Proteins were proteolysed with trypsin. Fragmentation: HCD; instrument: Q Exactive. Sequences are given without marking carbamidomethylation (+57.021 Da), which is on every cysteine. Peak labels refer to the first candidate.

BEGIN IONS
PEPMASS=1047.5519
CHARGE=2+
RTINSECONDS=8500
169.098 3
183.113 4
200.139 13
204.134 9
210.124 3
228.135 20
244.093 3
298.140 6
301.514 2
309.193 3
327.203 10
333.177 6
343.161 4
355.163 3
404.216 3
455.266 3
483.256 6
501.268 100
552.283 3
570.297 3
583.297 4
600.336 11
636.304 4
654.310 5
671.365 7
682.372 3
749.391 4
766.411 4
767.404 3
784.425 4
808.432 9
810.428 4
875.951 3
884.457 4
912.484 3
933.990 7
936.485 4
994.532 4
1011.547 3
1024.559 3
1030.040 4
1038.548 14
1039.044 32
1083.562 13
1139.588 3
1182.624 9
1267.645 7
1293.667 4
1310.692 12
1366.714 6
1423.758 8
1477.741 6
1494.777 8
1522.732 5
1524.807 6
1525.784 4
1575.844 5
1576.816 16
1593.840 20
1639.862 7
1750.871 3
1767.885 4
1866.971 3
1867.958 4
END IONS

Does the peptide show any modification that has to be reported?
Modifications to report: none.

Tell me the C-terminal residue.
The residue is lysine (K).

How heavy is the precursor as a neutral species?
The calculation (m/z − 1.00728) × 2 returns 2093.089 Da.

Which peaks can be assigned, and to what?
y_2+ 204.134, y_3+ 333.177, y_4+ 404.216, y_5+ 501.268, y_6+ 600.336, y_7+ 671.365, y_8+ 808.432, y_9+ 936.485, y_10+ 1083.562, y_11+ 1182.624, y_12+ 1310.692, y_14+ 1524.807, y_15+ 1639.862, y_16+ 1767.885, y_16++ 884.457, y_17+ 1866.971, y_17++ 933.990, b_2+ 228.135, b_3+ 327.203, b_4+ 455.266, b_5+ 570.297, b_7+ 784.425, b_8+ 912.484, b_9+ 1011.547, b_12+ 1423.758, b_13+ 1494.777, b_14+ 1593.840, y_5-H2O+ 483.256, y_11-NH3++ 583.297, y_12-NH3+ 1293.667, y_16-NH3+ 1750.871, y_16-NH3++ 875.951, b_2-H2O+ 210.124, b_3-H2O+ 309.193, b_5-H2O+ 552.283, b_6-NH3+ 654.310, b_7-H2O+ 766.411, b_7-NH3+ 767.404, b_9-NH3+ 994.532, b_13-NH3+ 1477.741, b_14-H2O+ 1575.844, b_14-NH3+ 1576.816, a_2+ 200.139, p-H2O++ 1038.548, p-NH3++ 1039.044, internal PA 169.098, internal QD 244.093, internal PAE 298.140, internal VQD 343.161, internal PAEG 355.163

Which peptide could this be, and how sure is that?
1. QVVQDTIQVFQHAVPAEGK	0.99

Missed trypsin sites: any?
Zero missed sites.

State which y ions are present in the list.
y2, y3, y4, y5, y6, y7, y8, y9, y10, y11, y12, y14, y15, y16 and y17.

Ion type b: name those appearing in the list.
b2, b3, b4, b5, b7, b8, b9, b12, b13 and b14.

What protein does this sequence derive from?
Bleomycin hydrolase (BLMH, P87362, Gallus gallus), residues 44 to 62.